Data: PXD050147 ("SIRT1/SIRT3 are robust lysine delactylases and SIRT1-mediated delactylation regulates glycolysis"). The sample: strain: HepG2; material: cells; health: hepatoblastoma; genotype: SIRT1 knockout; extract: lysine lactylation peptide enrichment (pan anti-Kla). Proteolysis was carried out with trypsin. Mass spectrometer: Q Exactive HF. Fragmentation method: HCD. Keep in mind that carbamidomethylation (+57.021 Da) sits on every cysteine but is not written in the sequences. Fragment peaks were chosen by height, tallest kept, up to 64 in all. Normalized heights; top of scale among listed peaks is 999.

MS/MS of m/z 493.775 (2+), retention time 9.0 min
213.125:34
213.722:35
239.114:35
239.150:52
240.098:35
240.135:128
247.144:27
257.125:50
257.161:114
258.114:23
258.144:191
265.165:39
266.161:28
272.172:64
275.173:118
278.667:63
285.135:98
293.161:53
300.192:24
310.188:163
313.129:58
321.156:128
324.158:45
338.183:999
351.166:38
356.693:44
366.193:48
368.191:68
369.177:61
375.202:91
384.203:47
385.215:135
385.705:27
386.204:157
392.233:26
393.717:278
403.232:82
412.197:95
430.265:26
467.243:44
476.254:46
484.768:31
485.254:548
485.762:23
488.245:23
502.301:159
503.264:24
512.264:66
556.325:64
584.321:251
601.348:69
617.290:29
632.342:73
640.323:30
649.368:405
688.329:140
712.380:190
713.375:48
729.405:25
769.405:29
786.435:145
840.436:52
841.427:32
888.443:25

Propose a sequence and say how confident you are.
  K[Lactyl]HFVQQK, probability 90%

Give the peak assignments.
247.144: internal FV, 257.125: internal QQ, 257.161: y2-18, 258.144: y2-17, 275.173: y2, 285.135: internal HF, 310.188: a2, 321.156: b2-17, 338.183: b2, 356.693: b5^2, 375.202: internal FVQ, 384.203: internal HFV, 386.204: y3-17, 393.717: y6^2, 403.232: y3, 467.243: b3-18, 484.768: p-18^2, 485.254: b3, 502.301: y4, 503.264: internal FVQQ, 512.264: internal HFVQ, 556.325: a4, 584.321: b4, 632.342: y5-17, 649.368: y5, 712.380: b5, 769.405: y6-17, 786.435: y6, 840.436: b6